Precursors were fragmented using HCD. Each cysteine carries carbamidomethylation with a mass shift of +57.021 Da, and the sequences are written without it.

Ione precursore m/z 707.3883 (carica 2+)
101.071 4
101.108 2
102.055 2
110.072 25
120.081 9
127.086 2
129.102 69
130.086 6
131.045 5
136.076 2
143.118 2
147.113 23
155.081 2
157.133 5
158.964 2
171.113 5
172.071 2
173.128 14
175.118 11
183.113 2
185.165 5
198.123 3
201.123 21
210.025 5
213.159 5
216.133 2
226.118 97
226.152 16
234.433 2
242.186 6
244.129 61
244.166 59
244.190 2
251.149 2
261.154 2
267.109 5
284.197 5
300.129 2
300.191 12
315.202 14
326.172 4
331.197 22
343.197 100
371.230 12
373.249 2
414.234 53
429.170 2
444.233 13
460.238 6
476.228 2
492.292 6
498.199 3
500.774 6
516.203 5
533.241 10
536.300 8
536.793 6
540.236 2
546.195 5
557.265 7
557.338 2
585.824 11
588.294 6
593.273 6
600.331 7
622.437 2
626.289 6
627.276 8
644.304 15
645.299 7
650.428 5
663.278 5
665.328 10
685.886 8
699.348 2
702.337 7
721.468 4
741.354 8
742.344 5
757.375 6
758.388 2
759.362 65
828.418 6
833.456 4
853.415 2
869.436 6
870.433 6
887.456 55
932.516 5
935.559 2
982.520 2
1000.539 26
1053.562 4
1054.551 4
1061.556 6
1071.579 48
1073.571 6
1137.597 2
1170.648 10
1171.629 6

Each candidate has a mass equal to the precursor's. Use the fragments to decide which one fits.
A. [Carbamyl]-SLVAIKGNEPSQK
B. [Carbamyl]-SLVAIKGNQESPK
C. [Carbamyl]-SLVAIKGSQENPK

Best fit: B

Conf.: confident, 99%
Peak annotations: 101.071 [Imm-Q] | 101.108 [Imm-K] | 102.055 [Imm-E] | 129.102 [y1-18] | 130.086 [y1-17] | 131.045 [b1] | 143.118 [internal VA-28] | 147.113 [y1] | 171.113 [internal VA] | 172.071 [internal GN] | 185.165 [internal LV-28] | 213.159 [internal LV] | 216.133 [a2] | 226.118 [b2-18] | 242.186 [internal IK] | 244.129 [b2] | 244.166 [y2] | 284.197 [internal LVA] | 300.129 [internal GNQ] | 315.202 [a3] | 331.197 [y3] | 343.197 [b3] | 414.234 [b4] | 429.170 [internal GNQE] | 444.233 [y8^2] | 460.238 [y4] | 500.774 [y9^2] | 585.824 [y11^2] | 588.294 [y5] | 702.337 [y6] | 741.354 [y7-18] | 759.362 [y7] | 870.433 [y8-17] | 887.456 [y8] | 1000.539 [y9] | 1053.562 [y10-18] | 1054.551 [y10-17] | 1071.579 [y10] | 1170.648 [y11]